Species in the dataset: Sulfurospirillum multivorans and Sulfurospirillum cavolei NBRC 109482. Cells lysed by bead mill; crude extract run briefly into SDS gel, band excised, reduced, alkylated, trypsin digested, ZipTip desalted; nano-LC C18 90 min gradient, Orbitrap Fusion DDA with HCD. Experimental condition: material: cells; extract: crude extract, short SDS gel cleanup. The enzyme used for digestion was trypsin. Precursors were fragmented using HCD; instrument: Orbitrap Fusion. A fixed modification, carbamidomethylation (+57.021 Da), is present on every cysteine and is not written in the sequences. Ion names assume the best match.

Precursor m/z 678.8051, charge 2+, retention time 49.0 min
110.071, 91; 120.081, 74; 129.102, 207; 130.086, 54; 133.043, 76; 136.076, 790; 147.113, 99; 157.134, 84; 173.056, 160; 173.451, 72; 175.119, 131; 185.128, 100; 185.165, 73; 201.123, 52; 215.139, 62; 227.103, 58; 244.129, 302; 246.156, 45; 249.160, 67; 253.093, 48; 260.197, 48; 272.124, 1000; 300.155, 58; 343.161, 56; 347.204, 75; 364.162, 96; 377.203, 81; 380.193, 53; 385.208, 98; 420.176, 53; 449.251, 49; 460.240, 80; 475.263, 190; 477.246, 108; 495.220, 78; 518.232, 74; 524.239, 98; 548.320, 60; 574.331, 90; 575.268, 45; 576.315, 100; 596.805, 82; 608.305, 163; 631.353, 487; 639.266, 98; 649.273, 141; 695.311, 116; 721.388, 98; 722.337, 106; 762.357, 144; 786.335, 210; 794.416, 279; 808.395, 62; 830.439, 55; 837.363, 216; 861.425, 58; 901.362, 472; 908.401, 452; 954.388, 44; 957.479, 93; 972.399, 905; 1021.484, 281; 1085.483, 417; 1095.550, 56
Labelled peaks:
147.113 y1+ +K
377.203 y3+ +TE
524.239 y4+ +M(ox)
639.266 y5+ +D
786.335 y6+ +F
901.362 y7+ +D
972.399 y8+ +A
1085.483 y9+ +I
173.056 b2+ +DG
272.124 b3+ +V
385.208 b4+ +I
129.102 y1-H2O+
130.086 y1-NH3+
460.240 y4-CH4SO+
575.268 y5-CH4SO+
722.337 y6-CH4SO+
837.363 y7-CH4SO+
908.401 y8-CH4SO+
954.388 y8-H2O+
1021.484 y9-CH4SO+
244.129 a3+
157.134 int(IA-CO)
185.128 int(IA)
300.155 int(IAD)
120.081 F immonium
Ranked matches:
- DGVIADFDM(ox)TEK | 99%
PTMs: oxidation on M9
Formula: C57H89N13O23S
Theoretical neutral mass: 1355.5915 Da
Mass error: +3.1 ppm
Intensity explained: 56%
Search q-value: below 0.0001
From protein: Cell shape-determining protein MreB (mreB1, A0AA86DYD0)
Organism: Sulfurospirillum multivorans
Order not fixed by the main ion series: D1-G2, T10-E11